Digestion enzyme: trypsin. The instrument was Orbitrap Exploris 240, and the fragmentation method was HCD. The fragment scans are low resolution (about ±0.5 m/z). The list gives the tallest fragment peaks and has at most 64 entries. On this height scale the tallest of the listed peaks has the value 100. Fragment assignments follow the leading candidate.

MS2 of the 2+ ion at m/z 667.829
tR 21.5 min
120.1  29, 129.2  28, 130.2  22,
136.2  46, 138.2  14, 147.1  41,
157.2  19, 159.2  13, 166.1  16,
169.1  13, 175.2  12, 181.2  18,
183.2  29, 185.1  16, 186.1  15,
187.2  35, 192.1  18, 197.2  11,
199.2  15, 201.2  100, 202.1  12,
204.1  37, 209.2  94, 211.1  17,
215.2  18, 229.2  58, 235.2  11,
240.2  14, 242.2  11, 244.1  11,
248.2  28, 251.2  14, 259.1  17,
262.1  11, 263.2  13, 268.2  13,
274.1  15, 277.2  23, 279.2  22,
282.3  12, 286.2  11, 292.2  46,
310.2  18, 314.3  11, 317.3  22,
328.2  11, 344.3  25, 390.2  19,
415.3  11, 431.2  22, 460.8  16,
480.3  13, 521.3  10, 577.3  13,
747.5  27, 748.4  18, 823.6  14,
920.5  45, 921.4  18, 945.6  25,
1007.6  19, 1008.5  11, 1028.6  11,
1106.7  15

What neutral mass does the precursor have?
1333.643 Da, i.e. (m/z − 1.00728) × 2.

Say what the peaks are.
147.1 (y1 +K), 577.3 (y5), 823.6 (y7 +MD), 920.5 (y8 +P), 460.8 (y8++), 1007.6 (y9 +S), 1106.7 (y10 +V), 229.2 (b2 +EV), 328.2 (b3 +V), 415.3 (b4 +S), 129.2 (y1-H2O), 242.2 (y2-H2O), 211.1 (b2-H2O), 310.2 (b3-H2O), 201.2 (a2), 921.4 (y8 13C), 1008.5 (y9 13C)

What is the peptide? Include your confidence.
- EVVSPMDSTELK (99%)

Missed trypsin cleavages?
There are none.